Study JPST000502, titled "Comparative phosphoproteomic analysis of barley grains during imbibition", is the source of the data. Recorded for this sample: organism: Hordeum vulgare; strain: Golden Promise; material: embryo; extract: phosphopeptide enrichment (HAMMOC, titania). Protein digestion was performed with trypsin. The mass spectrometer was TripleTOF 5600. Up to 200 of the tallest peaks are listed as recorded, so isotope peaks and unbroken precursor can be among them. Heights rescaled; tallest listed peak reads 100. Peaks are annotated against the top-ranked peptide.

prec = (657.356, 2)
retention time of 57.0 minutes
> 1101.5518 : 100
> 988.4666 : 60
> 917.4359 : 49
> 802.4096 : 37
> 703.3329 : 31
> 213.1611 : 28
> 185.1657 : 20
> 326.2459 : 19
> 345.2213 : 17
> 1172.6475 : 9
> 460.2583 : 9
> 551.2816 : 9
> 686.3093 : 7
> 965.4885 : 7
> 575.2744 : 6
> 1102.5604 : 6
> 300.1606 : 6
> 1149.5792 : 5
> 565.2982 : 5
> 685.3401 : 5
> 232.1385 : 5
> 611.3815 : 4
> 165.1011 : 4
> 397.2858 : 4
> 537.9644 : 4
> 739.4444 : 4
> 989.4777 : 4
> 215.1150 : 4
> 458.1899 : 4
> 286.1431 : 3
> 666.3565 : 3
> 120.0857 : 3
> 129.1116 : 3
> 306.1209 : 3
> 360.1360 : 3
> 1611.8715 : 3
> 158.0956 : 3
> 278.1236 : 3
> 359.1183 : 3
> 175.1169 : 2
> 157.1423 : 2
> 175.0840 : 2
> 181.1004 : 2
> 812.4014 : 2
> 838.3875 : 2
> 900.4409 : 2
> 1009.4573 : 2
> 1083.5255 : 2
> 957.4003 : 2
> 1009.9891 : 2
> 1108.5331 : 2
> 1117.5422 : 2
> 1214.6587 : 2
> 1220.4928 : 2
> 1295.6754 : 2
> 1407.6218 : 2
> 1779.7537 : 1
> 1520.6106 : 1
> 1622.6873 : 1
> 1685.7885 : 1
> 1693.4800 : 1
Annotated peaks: y1 at 175.1169; y2 at 232.1385; y3 at 345.2213; y4 at 460.2583; y5 at 575.2744; y6 at 703.3329; y7 at 802.4096; y8 at 917.4359; y9 at 988.4666; y10 at 1101.5518; y10 2+ at 551.2816; y11 at 1214.6587; b2 at 213.1611; b3 at 326.2459; b4 at 397.2858; b6 at 611.3815; b7 at 739.4444; y1-NH3 at 158.0956; y2-NH3 at 215.1150; y6-H2O at 685.3401; y6-NH3 at 686.3093; y10-H2O at 1083.5255; a2 at 185.1657; internal-ADV at 286.1431; internal-QDD at 359.1183; internal-DVQD at 458.1899; y9 isotope at 989.4777; y10 isotope at 1102.5604
Best hit: VILADVQDDLGR (0.75); VIIADVQDDLGR (0.25)
I/L variants: identical fragment masses.
Measured neutral mass: 1312.697 Da